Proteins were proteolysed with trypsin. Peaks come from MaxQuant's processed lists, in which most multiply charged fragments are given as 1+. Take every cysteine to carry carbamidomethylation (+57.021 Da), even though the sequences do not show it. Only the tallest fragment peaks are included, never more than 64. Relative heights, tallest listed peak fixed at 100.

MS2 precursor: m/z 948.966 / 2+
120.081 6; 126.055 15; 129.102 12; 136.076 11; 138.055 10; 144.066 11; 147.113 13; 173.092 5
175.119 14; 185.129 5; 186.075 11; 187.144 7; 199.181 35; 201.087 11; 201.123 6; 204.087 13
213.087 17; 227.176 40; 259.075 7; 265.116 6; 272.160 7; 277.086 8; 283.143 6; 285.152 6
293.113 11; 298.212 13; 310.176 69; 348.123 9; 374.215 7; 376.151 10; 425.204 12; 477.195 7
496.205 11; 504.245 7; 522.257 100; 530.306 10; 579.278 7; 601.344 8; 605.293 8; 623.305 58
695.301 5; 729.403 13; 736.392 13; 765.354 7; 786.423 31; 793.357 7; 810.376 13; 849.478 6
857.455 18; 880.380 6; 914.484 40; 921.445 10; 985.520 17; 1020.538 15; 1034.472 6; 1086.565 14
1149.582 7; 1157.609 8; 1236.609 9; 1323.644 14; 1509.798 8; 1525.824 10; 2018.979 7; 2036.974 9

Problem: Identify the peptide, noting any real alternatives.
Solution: LLAEM[+15.9949]SSEGNLITPDYK (confidence 99%)

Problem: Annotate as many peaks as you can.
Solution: 129.102 is y1-H2O, 136.076 is Y immonium, 147.113 is y1, 173.092 is internal-AE-CO, 185.129 is internal-LA, 199.181 is a2, 201.087 is internal-AE, 213.087 is internal-PD, 227.176 is b2, 259.075 is internal-EM[+15.9949]-H2O, 277.086 is internal-EM[+15.9949], 298.212 is b3, 310.176 is y2, 348.123 is internal-AEM[+15.9949], 376.151 is internal-PDY, 425.204 is y3, 477.195 is internal-TPDY, 504.245 is y4-H2O, 522.257 is y4, 605.293 is y5-H2O, 623.305 is y5, 736.392 is y6, 849.478 is y7, 1020.538 is y9, 1149.582 is y10, 1236.609 is y11, 1323.644 is y12